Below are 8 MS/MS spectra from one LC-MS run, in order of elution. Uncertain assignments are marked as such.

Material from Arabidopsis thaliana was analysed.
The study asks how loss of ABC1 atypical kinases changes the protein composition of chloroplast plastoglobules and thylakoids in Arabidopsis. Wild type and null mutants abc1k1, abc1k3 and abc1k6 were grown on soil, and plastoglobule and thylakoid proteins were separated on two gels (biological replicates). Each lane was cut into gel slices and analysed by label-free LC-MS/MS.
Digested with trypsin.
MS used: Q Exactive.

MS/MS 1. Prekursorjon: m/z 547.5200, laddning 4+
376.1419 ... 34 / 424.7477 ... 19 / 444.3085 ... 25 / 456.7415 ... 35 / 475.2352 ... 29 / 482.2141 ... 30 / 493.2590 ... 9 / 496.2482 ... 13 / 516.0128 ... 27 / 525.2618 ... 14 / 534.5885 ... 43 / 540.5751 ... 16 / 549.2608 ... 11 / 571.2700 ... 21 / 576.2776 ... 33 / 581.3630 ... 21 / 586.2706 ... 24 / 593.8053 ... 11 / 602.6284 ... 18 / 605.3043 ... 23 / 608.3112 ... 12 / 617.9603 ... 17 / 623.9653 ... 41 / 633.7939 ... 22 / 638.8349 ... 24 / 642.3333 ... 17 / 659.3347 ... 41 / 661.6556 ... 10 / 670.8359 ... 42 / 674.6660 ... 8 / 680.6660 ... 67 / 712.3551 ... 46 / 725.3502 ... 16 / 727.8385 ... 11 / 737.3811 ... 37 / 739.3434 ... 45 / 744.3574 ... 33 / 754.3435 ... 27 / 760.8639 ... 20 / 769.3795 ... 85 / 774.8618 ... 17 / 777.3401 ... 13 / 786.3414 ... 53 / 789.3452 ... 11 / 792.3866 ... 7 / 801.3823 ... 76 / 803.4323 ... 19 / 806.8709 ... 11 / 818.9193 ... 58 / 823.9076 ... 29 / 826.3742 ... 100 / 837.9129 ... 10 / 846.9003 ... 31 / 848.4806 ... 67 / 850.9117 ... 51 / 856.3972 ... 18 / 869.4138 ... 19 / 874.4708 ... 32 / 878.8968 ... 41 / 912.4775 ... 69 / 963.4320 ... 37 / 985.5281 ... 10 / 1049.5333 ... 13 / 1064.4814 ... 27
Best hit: FGIIK(+57.02)GTM(+15.99)TTTHSYTGDQR
How sure: fair, 70%
Other candidates: nothing close
Neutral mass: 2186.051 Da
Assigned peaks: 475.2352 = y4; 482.2141 = y8^2+; 576.2776 = y5; 586.2706 = y15^3+; 623.9653 = y16^3+; 633.7939 = y11^2+; 661.6556 = y17^3+; 680.6660 = y18^3+; 739.3434 = y6; 754.3435 = y14-64^2+; 777.3401 = y14-18^2+; 786.3414 = y14^2+; 826.3742 = y7; 846.9003 = y15-64^2+; 878.8968 = y15^2+; 963.4320 = y8; 1064.4814 = y9

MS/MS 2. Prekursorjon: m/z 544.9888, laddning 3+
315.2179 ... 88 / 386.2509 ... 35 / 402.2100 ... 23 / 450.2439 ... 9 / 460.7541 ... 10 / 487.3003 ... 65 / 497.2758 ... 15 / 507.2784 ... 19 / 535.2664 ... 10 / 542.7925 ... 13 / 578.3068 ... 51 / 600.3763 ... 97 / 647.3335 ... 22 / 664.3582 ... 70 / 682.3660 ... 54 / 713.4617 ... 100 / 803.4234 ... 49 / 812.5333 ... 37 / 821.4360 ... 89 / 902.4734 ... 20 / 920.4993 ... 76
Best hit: HIQAGASK(+27.99)VIITAPAK
How sure: tentative, 40%
Other candidates: nothing close
Neutral mass: 1631.945 Da
Assigned peaks: 402.2100 = b8-18^2+; 450.2439 = b4; 460.7541 = b9^2+; 487.3003 = y5; 507.2784 = b5; 578.3068 = b6; 600.3763 = y6; 647.3335 = b7-18; 713.4617 = y7; 803.4234 = b8-18; 812.5333 = y8; 821.4360 = b8; 920.4993 = b9

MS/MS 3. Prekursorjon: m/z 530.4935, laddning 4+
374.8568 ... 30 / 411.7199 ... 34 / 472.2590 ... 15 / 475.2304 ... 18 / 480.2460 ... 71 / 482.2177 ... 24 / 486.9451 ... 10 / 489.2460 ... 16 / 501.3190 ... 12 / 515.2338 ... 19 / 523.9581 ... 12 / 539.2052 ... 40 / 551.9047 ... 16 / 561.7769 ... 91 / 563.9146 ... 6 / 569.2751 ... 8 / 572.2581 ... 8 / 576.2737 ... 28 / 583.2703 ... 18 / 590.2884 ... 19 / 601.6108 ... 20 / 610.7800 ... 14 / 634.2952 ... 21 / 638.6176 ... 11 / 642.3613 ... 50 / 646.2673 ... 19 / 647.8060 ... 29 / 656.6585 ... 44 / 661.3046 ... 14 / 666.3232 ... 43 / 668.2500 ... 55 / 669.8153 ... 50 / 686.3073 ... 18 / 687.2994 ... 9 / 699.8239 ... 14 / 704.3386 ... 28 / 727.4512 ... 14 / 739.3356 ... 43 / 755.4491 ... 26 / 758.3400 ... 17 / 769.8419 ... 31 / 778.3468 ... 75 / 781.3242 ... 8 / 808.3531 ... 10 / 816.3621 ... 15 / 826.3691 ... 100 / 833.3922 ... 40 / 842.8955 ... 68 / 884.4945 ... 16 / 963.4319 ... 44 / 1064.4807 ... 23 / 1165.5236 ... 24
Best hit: SGQIEELTDYHRPYGSSR, carrying an aluminium ion in place of three protons (+23.958 Da) at an undetermined site
How sure: tentative, 40%
Other candidates: nothing close
Neutral mass: 2117.945 Da
Assigned peaks: 374.8568 = y9^3+; 411.7199 = y7^2+; 480.2460 = y8^2+; 539.2052 = b5; 561.7769 = y9^2+; 569.2751 = y5; 572.2581 = int. DYHR; 610.7800 = y10-17^2+; 661.3046 = y11-17^2+; 666.3232 = y6; 668.2500 = b6; 669.8153 = y11^2+; 781.3242 = b7

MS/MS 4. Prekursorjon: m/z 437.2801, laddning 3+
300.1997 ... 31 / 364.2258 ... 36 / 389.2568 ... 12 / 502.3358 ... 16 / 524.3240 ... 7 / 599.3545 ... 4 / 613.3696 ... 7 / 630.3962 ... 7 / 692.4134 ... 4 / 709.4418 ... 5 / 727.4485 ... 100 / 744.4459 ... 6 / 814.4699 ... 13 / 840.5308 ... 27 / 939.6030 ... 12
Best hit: AVSLVLPQLK(+57.02)GK
How sure: fair, 65%
Other candidates: AVSLVLPQLKGK(+57.02) (speculative, 5%)
Neutral mass: 1308.818 Da
Assigned peaks for the first candidate: 364.2258 = y6^2+; 389.2568 = y3; 502.3358 = y4; 524.3240 = int. PQLK(+57.02); 613.3696 = y5-17; 630.3962 = y5; 727.4485 = y6; 840.5308 = y7; 939.6030 = y8

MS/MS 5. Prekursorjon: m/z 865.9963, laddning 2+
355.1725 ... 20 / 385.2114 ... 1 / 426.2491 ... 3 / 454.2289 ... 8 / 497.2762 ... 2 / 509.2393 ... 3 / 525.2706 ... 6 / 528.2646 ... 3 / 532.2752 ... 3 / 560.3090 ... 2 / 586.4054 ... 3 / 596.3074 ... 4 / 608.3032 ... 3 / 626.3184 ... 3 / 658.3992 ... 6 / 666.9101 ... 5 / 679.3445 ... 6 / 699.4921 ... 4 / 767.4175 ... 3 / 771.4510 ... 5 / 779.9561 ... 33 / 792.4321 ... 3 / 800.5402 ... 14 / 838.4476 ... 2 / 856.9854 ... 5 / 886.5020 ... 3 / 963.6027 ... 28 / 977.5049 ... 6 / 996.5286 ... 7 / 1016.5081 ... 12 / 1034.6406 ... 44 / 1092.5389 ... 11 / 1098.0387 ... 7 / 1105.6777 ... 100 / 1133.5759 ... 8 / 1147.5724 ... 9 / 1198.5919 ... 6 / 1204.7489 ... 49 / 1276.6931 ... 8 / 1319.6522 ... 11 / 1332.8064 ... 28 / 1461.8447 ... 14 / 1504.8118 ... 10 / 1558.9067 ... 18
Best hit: ATPEQVAAYTLK(+57.02)LLR
How sure: fair, 70%
Other candidates: nothing close
Neutral mass: 1729.978 Da
Assigned peaks: 454.2289 = int. PEQV; 509.2393 = b5-18; 525.2706 = int. PEQVA; 586.4054 = y4; 596.3074 = int. PEQVAA; 608.3032 = b6-18; 626.3184 = b6; 658.3992 = y11-17^2+; 666.9101 = y11^2+; 679.3445 = b7-18; 699.4921 = y5; 779.9561 = y13^2+; 800.5402 = y6; 856.9854 = parent-18^2+; 963.6027 = y7; 1034.6406 = y8; 1105.6777 = y9; 1204.7489 = y10; 1332.8064 = y11; 1461.8447 = y12; 1558.9067 = y13

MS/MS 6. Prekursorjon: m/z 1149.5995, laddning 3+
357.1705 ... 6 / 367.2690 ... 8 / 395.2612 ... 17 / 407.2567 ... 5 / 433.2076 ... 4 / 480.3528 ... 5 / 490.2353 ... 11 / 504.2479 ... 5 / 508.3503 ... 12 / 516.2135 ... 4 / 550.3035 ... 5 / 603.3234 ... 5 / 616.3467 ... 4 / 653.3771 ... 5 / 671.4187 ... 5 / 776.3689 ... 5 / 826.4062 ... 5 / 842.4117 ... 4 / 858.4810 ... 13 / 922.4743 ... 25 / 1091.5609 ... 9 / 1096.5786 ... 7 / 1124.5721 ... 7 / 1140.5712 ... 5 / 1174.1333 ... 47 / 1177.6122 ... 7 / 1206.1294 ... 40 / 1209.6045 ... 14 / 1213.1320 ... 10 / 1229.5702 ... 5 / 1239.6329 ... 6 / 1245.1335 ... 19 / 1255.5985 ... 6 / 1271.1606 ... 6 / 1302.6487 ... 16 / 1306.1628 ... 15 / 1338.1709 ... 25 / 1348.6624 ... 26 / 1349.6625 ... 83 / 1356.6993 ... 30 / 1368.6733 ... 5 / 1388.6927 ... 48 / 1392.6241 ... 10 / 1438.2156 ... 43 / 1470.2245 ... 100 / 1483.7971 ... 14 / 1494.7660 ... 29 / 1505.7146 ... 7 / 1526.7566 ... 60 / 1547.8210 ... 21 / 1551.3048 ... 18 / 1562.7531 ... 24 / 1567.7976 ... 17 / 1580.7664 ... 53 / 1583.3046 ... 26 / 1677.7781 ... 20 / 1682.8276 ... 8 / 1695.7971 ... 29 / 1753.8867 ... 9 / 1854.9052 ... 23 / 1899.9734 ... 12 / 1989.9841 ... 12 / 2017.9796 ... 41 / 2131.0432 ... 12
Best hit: PAILLYTADAGENWDRIPLSSQLPGDM(+15.99)VFIK
How sure: fair, 70%
Other candidates: PAILLYTADAGENWDRIPLSSQLP(+15.99)GDMVFIK (speculative, 20%)
Neutral mass: 3445.777 Da
Assigned peaks for the first candidate: 367.2690 = a4; 395.2612 = b4; 480.3528 = a5; 508.3503 = b5; 516.2135 = int. PGDM(+15.99)V; 653.3771 = y5; 671.4187 = b6; 858.4810 = y8-64; 922.4743 = y8; 1177.6122 = y21-64^2+; 1209.6045 = y21^2+; 1213.1320 = y22-64^2+; 1245.1335 = y22^2+; 1302.6487 = y23^2+; 1306.1628 = y24-64^2+; 1338.1709 = y24^2+; 1356.6993 = y25-64^2+; 1388.6927 = y25^2+; 1438.2156 = y26-64^2+; 1470.2245 = y26^2+; 1494.7660 = y27-64^2+; 1526.7566 = y27^2+; 1547.8210 = y14; 1551.3048 = y28-64^2+; 1583.3046 = y28^2+; 1899.9734 = b17

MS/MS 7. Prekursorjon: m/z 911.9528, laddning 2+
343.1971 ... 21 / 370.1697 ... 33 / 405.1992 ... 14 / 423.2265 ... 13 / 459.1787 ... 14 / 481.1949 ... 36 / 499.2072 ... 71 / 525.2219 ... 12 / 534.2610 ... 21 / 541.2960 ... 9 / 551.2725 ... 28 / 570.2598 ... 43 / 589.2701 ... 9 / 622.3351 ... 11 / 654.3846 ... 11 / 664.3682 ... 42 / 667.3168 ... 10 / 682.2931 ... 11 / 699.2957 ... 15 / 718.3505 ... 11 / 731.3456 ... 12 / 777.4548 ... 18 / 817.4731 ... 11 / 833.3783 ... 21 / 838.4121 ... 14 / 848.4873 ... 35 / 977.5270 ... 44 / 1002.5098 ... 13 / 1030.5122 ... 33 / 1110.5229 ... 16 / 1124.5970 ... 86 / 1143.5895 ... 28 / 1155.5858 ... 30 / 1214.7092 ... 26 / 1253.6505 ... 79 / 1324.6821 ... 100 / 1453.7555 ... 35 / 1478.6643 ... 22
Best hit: (+27.99)-NLNEAEFEALLQEFK
How sure: good, 90%
Other candidates: nothing close
PTMs: formylation on the N-terminus | Calculated mass: 1821.8785 Da | Protein: Magnesium-protoporphyrin IX monomethyl ester [oxidative] cyclase, chloroplastic (CRD1, Q9M591) | Neutral mass: 1821.891 Da
Assigned peaks: 370.1697 = b3; 423.2265 = y3; 481.1949 = b4-18; 499.2072 = b4; 534.2610 = y4-17; 551.2725 = y4; 570.2598 = b5; 664.3682 = y5; 699.2957 = b6; 718.3505 = y12-18^2+; 777.4548 = y6; 848.4873 = y7; 977.5270 = y8; 1124.5970 = y9; 1253.6505 = y10; 1324.6821 = y11

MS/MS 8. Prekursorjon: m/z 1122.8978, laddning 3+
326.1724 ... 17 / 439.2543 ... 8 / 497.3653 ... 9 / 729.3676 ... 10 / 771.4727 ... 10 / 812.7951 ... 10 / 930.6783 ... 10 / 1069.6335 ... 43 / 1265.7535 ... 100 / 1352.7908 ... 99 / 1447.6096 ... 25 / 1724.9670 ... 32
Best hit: SGDEDSNENFAPLAPVELESPVGQLLEQILR
How sure: tentative, 60%
Other candidates: nothing close
Neutral mass: 3365.672 Da
Assigned peaks: 326.1724 = int. PVE; 439.2543 = int. PVEL; 771.4727 = y6; 1069.6335 = y9; 1265.7535 = y11; 1352.7908 = y12; 1447.6096 = b14